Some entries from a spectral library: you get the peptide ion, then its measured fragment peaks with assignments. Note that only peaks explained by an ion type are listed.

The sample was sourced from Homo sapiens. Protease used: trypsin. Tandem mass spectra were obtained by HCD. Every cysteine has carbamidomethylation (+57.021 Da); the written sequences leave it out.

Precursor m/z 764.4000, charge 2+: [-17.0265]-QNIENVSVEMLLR
175.120 / 13% [y(1)] | 186.125 / 2% [int(NV-CO)] | 214.120 / 2% [int(NV)] | 216.100 / 1% [int(EN-CO)] | 226.084 / 9% [b(2)] | 243.136 / 7% [int(IE)] | 244.095 / 9% [int(EN)] | 271.179 / 2% [y(2)-NH3] | 288.205 / 11% [y(2)] | 298.141 / 1% [int(SVE-H2O)]
311.174 / 38% [a(3)] | 316.152 / 1% [int(SVE)] | 325.153 / 2% [int(ENV-H2O)] | 339.169 / 38% [b(3)] | 343.164 / 2% [int(ENV)] | 357.179 / 7% [int(NIE)] | 384.263 / 1% [y(3)-NH3] | 401.290 / 9% [y(3)] | 440.217 / 2% [a(4)] | 447.194 / 2% [int(SVEM)]
451.186 / 5% [b(4)-NH3] | 468.213 / 19% [b(4)] | 532.332 / 15% [y(4)] | 554.261 / 2% [a(5)] | 564.245 / 2% [b(5)-H2O] | 565.230 / 4% [b(5)-NH3] | 582.256 / 12% [b(5)] | 643.365 / 2% [y(5)-H2O] | 661.375 / 27% [y(5)] | 681.325 / 38% [b(6)]
750.347 / 2% [b(7)-H2O] | 751.335 / 3% [b(7)-NH3] | 755.893 / 1% [precursor-NH3++] | 760.444 / 17% [y(6)] | 768.358 / 1% [b(7)] | 829.467 / 2% [y(7)-H2O] | 847.477 / 100% [y(7)] | 928.535 / 2% [y(8)-H2O] | 946.546 / 22% [y(8)] | 1043.564 / 5% [y(9)-NH3]
1060.590 / 22% [y(9)] | 1171.626 / 2% [y(10)-H2O] | 1172.608 / 4% [y(10)-NH3] | 1189.634 / 7% [y(10)]
Probability correct: 99%